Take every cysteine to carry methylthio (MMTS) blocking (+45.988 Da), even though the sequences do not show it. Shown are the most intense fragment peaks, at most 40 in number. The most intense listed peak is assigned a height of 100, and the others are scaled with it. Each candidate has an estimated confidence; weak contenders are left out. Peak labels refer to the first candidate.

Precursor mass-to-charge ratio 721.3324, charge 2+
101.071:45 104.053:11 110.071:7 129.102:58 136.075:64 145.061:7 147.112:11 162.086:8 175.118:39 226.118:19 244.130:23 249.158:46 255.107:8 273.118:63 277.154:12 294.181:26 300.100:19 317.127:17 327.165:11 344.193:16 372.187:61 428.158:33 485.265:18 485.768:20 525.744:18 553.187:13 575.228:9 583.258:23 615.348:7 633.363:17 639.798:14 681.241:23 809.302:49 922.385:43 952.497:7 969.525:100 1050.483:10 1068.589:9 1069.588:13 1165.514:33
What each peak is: 136.075 immonium Y, 273.118 y2-NH3, 809.302 y6, 249.158 a2, 101.071 immonium Q, 922.385 y7, 175.118 y1, 1165.514 y9, 583.258 y9^2, 244.130 int. DK, 681.241 y5, 525.744 y8^2, 633.363 b5, 639.798 y10^2, 553.187 y4, 277.154 b2, 1050.483 y8, 615.348 b5-H2O
Call: YLDKLQQCNDR
Assignment confidence: confident, 99%
PTMs: only the fixed ones | Chemical formula: C59H96N18O20S2 | Precursor error: +0.9 ppm | Share of listed intensity explained: 52% | Protein: Cytochrome b-c1 complex subunit 6 (LOC103514943, A0A1S4EIK9) | Location: 41-51 | Protein's organism: Diaphorina citri | Measured neutral mass: 1440.650 Da | Order not fixed by the main ion series: C8-D10

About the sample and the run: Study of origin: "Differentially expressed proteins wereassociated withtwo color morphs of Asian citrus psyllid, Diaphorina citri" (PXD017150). Source species: Diaphorina citri. Digestion: trypsin. Analysis was carried out on Q Exactive.